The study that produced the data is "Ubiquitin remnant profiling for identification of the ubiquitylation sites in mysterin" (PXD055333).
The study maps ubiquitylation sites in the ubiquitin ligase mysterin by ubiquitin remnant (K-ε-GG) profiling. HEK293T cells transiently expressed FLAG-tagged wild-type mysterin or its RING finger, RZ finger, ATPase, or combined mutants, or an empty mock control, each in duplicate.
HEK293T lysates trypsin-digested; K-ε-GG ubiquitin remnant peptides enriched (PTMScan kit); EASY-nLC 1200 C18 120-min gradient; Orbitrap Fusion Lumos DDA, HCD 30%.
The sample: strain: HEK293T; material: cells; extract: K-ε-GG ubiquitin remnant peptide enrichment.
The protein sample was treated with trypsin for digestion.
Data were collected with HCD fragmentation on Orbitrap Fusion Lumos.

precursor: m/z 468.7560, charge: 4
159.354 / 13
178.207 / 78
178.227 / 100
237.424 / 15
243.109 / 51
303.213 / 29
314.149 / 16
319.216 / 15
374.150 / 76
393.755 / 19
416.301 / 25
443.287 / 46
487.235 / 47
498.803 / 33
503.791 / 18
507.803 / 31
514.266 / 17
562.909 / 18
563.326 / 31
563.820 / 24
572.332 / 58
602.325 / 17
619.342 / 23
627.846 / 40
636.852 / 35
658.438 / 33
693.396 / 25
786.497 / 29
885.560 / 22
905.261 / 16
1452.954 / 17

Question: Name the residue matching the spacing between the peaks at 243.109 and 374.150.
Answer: A residue mass of 131.040, that of methionine (M), matches the observed gap of 131.041.

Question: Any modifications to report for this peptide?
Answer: Yes. What should be reported: a diglycine remnant of ubiquitin on K11.

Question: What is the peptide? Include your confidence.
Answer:
1) NQMLIEEEVQK[GG]LKR	0.98

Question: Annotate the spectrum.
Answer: 303.213 [y2] | 416.301 [y3] | 658.438 [y4] | 786.497 [y5] | 393.755 [y5²⁺] | 885.560 [y6] | 443.287 [y6²⁺] | 507.803 [y7²⁺] | 572.332 [y8²⁺] | 636.852 [y9²⁺] | 693.396 [y10²⁺] | 243.109 [b2] | 374.150 [b3] | 487.235 [b4] | 498.803 [y7-H2O²⁺] | 563.326 [y8-H2O²⁺] | 563.820 [y8-NH3²⁺] | 627.846 [y9-H2O²⁺]